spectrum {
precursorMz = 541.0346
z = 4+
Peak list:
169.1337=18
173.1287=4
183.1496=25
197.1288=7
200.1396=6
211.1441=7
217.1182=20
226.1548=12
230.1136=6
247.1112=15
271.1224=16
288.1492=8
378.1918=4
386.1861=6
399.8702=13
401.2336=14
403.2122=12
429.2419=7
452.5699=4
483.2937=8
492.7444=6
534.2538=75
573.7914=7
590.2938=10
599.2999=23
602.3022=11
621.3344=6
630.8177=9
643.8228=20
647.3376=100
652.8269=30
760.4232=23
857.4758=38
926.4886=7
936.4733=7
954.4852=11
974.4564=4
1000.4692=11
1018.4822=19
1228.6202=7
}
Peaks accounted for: 247.1112 is y2 +PM, 403.2122 is y3 +R, 534.2538 is y4 +M, 647.3376 is y5 +L, 760.4232 is y6 +L, 857.4758 is y7 +P, 429.2419 is y7 2+, 483.2937 is b5, 378.1918 is b10 3+, 602.3022 is b11 2+ +A, 652.8269 is b12 2+ +T, 386.1861 is y3-NH3, 643.8228 is b12-H2O 2+, 169.1337 is int(PV-CO), 183.1496 is int(PL-CO), 197.1288 is int(PV), 200.1396 is int(AK), 211.1441 is int(PL), 226.1548 is int(KP), 288.1492 is int(RM), 401.2336 is int(LMR)
Sequence: SAKPVSQM[Oxidation]RMATPLLMRPM (0.50); else SAKPVSQMRM[Oxidation]ATPLLMRPM (0.45)
The fragments leave the site open.
Protein match: H-2 class II histocompatibility antigen gamma chain (Cd74, P04441)
Taxon: Mus musculus

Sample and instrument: No protease step here; the peptides were measured undigested. Spectrometer: Q Exactive.